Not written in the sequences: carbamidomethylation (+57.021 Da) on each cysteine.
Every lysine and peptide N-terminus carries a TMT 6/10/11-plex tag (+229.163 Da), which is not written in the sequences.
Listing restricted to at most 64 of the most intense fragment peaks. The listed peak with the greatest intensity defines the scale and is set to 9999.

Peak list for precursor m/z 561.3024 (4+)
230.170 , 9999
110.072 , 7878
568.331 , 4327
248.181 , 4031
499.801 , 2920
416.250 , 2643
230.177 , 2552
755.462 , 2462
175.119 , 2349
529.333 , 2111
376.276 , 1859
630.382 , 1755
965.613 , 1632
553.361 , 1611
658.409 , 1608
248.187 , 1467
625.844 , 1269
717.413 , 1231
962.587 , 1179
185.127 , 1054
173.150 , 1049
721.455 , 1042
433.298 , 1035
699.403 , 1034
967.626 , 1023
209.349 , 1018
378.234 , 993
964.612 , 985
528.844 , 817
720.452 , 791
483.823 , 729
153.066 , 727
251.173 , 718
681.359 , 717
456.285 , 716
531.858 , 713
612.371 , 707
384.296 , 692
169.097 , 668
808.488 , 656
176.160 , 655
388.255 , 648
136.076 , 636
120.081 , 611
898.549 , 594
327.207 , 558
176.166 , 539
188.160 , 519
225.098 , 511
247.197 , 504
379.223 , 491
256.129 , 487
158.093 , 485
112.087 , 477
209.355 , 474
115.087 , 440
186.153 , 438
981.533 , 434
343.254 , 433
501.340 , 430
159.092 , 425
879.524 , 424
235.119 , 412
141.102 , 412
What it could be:
1. WLTSM[Oxidation]QDHSRPPQGK | 99%
Elemental formula: C92[13C]8H158N26[15N]2O28S; Precursor error: +3.3 ppm; Bond coverage: 12 of 14; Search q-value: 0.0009; Organism: Homo sapiens; Precursor neutral mass: 2241.180 Da
Ion assignments: imm. H = 110.072, imm. R-NH3 = 112.087, imm. W = 159.092, int. HS = 225.098, tag ion = 230.170, y1 = 376.276, y5++ = 378.234, y8+++ = 379.223, a1 = 388.255, b1 = 416.250, y2 = 433.298, y6++ = 456.285, y7++ = 499.801, a2 = 501.340, b2 = 529.333, y8++ = 568.331, b3-H2O = 612.371, y9++ = 625.844, b3 = 630.382, y4 = 658.409, y10-NH3++ = 681.359, b4-H2O = 699.403, b4 = 717.413, y5 = 755.462

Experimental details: Material from Homo sapiens was analysed. Digestion protease: trypsin. MS instrument: Q Exactive HF | fragmentation: HCD.